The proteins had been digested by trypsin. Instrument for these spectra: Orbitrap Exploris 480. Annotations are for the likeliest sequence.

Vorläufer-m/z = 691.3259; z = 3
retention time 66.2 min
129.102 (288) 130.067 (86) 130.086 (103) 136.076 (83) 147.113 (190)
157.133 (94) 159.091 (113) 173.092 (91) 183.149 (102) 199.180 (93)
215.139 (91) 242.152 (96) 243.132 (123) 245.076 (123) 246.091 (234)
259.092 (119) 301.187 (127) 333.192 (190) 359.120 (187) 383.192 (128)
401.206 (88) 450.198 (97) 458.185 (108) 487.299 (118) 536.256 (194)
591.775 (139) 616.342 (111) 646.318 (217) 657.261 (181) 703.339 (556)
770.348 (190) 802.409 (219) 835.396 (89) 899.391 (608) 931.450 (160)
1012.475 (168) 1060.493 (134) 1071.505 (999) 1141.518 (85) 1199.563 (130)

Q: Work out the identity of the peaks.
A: 129.102 y1-18; 130.086 y1-17; 147.113 y1; 159.091 immonium W; 215.139 int. LE-28; 243.132 int. LE; 259.092 int. EE; 333.192 y2; 383.192 int. EVGP; 450.198 b8^2+; 646.318 y5; 657.261 b6; 703.339 y6; 770.348 b7; 802.409 y7; 835.396 b8-64; 899.391 b8; 931.450 y8; 1012.475 b9; 1060.493 y9; 1141.518 b10

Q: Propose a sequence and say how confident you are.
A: SM[Oxidation]GHEVLEIEEVGPSEWK (prob. 0.99)